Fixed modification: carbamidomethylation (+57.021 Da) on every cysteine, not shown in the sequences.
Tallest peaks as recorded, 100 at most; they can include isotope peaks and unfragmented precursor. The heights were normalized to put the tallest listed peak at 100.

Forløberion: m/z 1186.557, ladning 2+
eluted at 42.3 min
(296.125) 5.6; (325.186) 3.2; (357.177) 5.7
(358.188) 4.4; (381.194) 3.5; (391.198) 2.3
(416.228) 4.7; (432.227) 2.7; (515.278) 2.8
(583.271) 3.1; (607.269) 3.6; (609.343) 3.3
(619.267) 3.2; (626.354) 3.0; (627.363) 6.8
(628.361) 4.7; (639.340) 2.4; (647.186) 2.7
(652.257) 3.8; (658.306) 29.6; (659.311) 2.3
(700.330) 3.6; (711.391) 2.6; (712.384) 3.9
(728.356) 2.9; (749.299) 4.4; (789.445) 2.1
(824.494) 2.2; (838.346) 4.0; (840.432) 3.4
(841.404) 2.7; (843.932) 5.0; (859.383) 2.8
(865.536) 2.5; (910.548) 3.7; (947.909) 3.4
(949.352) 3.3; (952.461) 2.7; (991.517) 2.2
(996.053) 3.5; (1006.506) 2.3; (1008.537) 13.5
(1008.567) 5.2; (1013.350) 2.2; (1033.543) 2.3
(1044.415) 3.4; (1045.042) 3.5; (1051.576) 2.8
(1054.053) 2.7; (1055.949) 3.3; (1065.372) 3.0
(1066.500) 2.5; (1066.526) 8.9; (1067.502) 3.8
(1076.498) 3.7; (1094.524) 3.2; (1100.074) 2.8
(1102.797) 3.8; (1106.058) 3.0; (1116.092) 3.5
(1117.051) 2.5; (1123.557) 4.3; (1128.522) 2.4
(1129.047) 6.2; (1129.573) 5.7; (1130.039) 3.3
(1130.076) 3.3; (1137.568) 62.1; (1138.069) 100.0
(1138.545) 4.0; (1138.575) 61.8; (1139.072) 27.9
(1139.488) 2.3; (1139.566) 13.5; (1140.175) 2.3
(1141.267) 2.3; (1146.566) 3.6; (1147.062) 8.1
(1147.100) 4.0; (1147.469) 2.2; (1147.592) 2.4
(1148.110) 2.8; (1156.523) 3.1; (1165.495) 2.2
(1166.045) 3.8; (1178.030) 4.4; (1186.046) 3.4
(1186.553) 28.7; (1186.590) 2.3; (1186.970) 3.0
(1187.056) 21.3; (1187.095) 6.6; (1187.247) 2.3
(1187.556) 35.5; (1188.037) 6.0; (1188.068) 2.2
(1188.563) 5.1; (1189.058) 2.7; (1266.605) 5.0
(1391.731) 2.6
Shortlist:
  GEAVLRPGLDAEPELS(ph)PEEQR [90%]
PTMs: phosphorylation on S16
Molecular formula: C97H159N28O39P
Calculated monoisotopic mass: 2371.1057 Da
Bond coverage: 5 of 20
Protein: Protein cholesin (CHLSN, Q9BRJ6)
Residues: 44-64
Protein's organism: Homo sapiens
Order not shown by the fragments: G1-V4, L5-R6, P7-D10, A11-S16, P17-E18, E19-R21
Ions assigned: 432.227: y3; 658.306: y5; 357.177: b4; 626.354: b6; 1008.537: b10; 840.432: y7-98; 1066.526: y9-98; 1147.469: y9-17; 1266.605: y11-98; 609.343: b6-17; 991.517: b10-17; 1137.568: precursor-98^2; 1178.030: precursor-17^2; 1186.553: precursor^2; 583.271: internal PGLDAE; 659.311: y5 isotope; 1138.069: precursor-98^2 isotope; 1138.575: precursor-98^2 2nd isotope; 1139.072: precursor-98^2 3rd isotope; 1187.056: precursor^2 isotope; 1187.556: precursor^2 2nd isotope

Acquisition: The sample is from Homo sapiens. The digest was prepared with trypsin. Measurements were performed with autoflex as the instrument.